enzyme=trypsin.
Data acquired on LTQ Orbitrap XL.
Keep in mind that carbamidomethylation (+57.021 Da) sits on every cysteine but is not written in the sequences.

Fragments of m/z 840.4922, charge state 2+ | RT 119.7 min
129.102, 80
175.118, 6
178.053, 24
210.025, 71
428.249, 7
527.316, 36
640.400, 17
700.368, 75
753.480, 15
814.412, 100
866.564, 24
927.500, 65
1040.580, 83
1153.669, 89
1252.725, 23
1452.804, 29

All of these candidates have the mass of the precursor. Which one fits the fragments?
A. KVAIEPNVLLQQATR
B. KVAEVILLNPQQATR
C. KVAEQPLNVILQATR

(B)
How many b and y ions match? 2 for A, 13 for B and 4 for C.

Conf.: 99%
Fragment annotation: 175.118 y1; 428.249 b4; 527.316 b5; 640.400 b6; 700.368 y6; 753.480 b7; 814.412 y7; 866.564 b8; 927.500 y8; 1040.580 y9; 1153.669 y10; 1252.725 y11; 1452.804 y13